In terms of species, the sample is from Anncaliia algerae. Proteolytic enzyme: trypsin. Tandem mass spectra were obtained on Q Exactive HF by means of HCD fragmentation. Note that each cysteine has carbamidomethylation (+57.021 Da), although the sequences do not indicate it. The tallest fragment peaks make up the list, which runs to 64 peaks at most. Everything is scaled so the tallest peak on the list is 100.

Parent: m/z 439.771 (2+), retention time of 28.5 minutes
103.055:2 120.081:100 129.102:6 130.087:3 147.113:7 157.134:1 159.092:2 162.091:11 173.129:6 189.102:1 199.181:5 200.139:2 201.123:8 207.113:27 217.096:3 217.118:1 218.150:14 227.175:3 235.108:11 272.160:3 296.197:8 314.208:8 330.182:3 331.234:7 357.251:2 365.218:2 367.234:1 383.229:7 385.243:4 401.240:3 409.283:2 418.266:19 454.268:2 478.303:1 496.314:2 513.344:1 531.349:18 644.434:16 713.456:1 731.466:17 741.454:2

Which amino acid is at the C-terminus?
K, that is, lysine.

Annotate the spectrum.
147.113 y1 +K; 218.150 y2 +A; 331.234 y3 +L; 418.266 y4 +S; 531.349 y5 +I; 644.434 y6 +I; 731.466 y7 +S; 235.108 b2 +FS; 129.102 y1-H2O; 130.087 y1-NH3; 200.139 y2-H2O; 201.123 y2-NH3; 314.208 y3-NH3; 401.240 y4-NH3; 513.344 y5-H2O; 713.456 y7-H2O; 217.096 b2-H2O; 330.182 b3-H2O; 207.113 a2; 199.181 internal II-CO; 227.175 internal II; 272.160 internal SLA; 385.243 internal ISLA; 120.081 immonium F

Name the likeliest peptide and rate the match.
FSIISLAK [0.99]

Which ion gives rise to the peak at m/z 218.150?
At m/z 218.150: y2, corresponding to the last 2 residues (AK), charge 1+.